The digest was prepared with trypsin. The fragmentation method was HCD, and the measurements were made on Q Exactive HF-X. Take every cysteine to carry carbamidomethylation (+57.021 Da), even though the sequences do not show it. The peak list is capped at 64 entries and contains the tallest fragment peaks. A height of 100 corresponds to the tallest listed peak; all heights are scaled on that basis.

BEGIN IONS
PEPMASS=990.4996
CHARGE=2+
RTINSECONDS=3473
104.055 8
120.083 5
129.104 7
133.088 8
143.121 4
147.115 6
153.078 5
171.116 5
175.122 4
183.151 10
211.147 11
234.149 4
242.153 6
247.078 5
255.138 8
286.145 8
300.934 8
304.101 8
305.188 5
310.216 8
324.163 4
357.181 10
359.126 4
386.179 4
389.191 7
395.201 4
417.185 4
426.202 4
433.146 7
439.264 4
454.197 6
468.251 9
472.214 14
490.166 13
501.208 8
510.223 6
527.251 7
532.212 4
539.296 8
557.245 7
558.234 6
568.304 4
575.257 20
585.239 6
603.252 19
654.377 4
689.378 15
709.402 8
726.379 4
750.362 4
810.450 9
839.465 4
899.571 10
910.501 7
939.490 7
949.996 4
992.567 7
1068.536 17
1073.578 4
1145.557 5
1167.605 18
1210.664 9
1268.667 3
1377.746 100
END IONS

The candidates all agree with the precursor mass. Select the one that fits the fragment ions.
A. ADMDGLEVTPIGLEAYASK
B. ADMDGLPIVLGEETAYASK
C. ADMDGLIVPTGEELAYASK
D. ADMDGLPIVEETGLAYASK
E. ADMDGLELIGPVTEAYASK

Answer: D, ADMDGLPIVEETGLAYASK. b and y ion matches: 9 for A, 11 for B, 10 for C, 13 for D and 10 for E.

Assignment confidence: near certain
Fragment annotation: 1377.75 (y_13) | 575.26 (a_6) | 603.25 (b_6) | 1167.61 (y_11) | 1068.54 (y_10) | 689.38 (y_13^2+) | 490.17 (b_5) | 211.15 (int LP) | 183.15 (int LP-CO) | 810.45 (y_8) | 468.25 (y_4) | 709.40 (y_7) | 539.30 (y_5) | 286.15 (int DGL) | 304.10 (int MDG) | 310.22 (int PIV) | 104.06 (imm. M) | 939.49 (y_9) | 433.15 (b_4) | 129.10 (y_1-H2O) | 242.15 (int GLA) | 585.24 (b_6-H2O) | 147.12 (y_1) | 171.12 (int GL) | 305.19 (y_3) | 247.08 (int DM) | 568.30 (int PIVEE) | 417.19 (int MDGL) | 439.26 (int PIVE) | 234.15 (y_2) | 143.12 (int GL-CO)